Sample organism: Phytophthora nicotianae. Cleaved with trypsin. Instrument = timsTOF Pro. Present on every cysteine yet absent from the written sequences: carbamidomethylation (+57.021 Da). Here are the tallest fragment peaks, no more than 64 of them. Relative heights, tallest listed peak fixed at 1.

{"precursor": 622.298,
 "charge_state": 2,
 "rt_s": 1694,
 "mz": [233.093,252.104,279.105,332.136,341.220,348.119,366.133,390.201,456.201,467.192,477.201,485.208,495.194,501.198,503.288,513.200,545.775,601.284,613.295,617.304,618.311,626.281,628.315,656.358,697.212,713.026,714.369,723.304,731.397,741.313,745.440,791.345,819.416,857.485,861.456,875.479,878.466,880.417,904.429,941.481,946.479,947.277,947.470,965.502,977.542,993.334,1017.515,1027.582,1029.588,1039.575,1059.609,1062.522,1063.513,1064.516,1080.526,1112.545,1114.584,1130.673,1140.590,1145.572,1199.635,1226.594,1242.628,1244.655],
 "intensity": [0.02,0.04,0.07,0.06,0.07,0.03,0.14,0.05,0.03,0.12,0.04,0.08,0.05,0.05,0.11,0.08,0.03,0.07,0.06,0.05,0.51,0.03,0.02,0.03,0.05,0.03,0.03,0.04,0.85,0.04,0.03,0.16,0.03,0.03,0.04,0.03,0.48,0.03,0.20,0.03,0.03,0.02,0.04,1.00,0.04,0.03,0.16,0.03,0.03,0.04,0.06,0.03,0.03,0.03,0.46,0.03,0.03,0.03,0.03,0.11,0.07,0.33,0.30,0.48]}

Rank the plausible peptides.
YDSFIDLQDK
Probability correct: 99%

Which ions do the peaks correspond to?
y8 965.502, y6 731.397, y5 618.311, y7 878.466, y9 1080.526, b3 366.133, y4 503.288, b4 513.200, a4 485.208, y5-NH3 601.284, precursor-H2O++ 613.295, b4-H2O 495.194, y3 390.201, b6-H2O 723.304, b6 741.313, y6-NH3 714.369, y9-NH3 iso1 1064.516, y9-NH3 1063.513, b3-H2O 348.119, y9-H2O 1062.522, b5 626.281